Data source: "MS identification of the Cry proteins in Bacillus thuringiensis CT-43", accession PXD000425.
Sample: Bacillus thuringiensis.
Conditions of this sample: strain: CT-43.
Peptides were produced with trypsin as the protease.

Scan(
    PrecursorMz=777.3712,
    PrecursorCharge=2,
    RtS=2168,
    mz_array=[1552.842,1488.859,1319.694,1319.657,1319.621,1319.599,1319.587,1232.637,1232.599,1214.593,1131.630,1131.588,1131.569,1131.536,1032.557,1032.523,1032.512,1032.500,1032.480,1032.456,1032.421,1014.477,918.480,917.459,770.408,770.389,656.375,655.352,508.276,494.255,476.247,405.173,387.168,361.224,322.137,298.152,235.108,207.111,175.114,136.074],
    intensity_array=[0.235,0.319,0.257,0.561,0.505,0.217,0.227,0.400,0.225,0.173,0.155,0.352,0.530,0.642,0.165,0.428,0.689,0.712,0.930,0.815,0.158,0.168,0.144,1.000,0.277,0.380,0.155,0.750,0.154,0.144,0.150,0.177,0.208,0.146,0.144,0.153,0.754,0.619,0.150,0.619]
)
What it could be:
* YASTVDFDFFVSR | 99%
Modified residues: none | Molecular formula: C73H100N16O22 | Intensity explained: 48% | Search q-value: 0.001 | Measured neutral mass: 1552.728 Da | Order not fixed by the main ion series: Y1-A2, V11-R13
Fragment matches: 136.074 immonium Y; 207.111 a2; 235.108 b2; 322.137 b3; 361.224 y3; 405.173 b4-H2O; 655.352 y5; 770.389 y6; 917.459 y7; 1014.477 y8-H2O; 1032.480 y8; 1131.536 y9; 1214.593 y10-H2O; 1232.599 y10; 1319.621 y11